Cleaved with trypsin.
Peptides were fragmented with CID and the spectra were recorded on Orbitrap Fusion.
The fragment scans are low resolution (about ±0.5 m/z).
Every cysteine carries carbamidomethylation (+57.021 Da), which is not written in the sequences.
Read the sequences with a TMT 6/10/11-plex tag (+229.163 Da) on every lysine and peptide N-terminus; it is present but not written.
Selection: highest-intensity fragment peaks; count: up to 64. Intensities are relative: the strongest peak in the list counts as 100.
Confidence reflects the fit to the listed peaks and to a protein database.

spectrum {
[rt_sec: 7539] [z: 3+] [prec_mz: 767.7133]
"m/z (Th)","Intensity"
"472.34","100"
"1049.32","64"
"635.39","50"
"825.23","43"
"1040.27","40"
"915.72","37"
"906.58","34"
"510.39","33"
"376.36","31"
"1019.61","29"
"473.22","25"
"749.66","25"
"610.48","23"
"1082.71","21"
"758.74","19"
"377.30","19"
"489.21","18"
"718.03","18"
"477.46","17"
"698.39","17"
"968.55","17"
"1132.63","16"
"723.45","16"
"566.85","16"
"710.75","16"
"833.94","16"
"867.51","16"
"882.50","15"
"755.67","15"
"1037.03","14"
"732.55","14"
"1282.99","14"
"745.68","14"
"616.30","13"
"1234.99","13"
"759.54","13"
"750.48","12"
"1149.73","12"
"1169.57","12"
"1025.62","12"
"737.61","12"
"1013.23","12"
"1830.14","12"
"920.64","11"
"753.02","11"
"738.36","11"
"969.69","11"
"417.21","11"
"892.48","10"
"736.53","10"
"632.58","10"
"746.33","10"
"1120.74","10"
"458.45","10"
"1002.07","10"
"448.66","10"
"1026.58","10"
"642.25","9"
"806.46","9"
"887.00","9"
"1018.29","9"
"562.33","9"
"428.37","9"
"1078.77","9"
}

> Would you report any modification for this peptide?
Negative.

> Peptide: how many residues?
20 residues.

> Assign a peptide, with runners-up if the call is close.
  DLYANNVLSGGTTMYPGIAD | near certain

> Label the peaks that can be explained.
472.34 = y5 | 635.39 = y6 +Y | 867.51 = y8 +TM | 968.55 = y9 +T | 1025.62 = y10 +G | 1082.71 = y11 +G | 1169.57 = y12 +S | 458.45 = b2 +DL | 806.46 = b5 +YAN | 920.64 = b6 +N | 1019.61 = b7 +V | 510.39 = b7++ | 1132.63 = b8 +L | 718.03 = b12++ | 833.94 = b14++ +TM | 915.72 = b15++ +Y | 1049.32 = b18++ +PGI | 825.23 = b14-H2O++ | 906.58 = b15-H2O++ | 1040.27 = b18-H2O++ | 473.22 = y5 13C | 969.69 = y9 13C | 1026.58 = y10 13C

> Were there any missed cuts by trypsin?
No missed cleavages.